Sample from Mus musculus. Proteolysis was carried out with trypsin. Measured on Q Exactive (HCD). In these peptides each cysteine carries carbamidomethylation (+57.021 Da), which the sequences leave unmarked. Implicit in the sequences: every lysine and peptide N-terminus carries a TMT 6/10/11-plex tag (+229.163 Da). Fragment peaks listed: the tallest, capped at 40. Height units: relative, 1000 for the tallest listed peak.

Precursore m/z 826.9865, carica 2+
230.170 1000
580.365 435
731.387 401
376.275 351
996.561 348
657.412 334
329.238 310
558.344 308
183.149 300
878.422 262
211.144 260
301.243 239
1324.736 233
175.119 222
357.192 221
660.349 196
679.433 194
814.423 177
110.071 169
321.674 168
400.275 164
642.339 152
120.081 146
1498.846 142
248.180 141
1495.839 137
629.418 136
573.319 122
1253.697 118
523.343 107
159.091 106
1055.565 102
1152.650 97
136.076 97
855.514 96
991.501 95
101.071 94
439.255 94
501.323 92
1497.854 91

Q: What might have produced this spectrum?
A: VATGVPTPIINWR (firm, 99%)

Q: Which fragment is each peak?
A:
159.09  W immonium
175.12  y1
230.17  tag ion
301.24  a1
329.24  b1
400.28  b2
501.32  b3
558.34  b4
629.42  a5
657.41  b5
855.51  b7
996.56  y8
1152.65  y10
1253.70  y11
1324.74  y12